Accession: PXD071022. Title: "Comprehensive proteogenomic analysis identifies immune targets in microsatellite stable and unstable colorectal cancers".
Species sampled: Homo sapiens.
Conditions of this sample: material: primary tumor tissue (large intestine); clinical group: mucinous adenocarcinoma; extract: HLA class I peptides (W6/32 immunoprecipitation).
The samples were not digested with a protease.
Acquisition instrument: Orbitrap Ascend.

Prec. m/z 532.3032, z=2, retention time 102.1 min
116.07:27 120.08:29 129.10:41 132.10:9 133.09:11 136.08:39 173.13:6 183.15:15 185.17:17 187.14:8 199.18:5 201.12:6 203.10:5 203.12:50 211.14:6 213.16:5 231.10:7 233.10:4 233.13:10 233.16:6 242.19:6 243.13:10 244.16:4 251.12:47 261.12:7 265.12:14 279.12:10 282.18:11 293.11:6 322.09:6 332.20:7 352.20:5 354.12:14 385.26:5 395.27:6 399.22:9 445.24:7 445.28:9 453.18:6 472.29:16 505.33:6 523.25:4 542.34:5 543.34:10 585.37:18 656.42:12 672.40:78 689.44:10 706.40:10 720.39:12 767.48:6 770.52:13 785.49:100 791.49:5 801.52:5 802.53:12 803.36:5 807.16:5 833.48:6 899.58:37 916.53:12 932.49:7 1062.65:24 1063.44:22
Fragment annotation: y1 +L 132.10 | y3 +PR 385.26 | y4 +S 472.29 | y5 +I 585.37 | y6 +S 672.40 | y7 +L 785.49 | y8 +M 916.53 | b2 +FM 279.12 | y7-H2O 767.48 | a2 251.12 | imm(F) 120.08
Peptide call: FMLSISPRL
Estimated probability: 99%
Molecular formula: C49H82N12O12S
Monoisotopic mass: 1062.5896 Da
Mass error: +2.1 ppm
Backbone bonds with an ion: 7 of 8
Protein's organism: Homo sapiens
Neutral mass: 1062.592 Da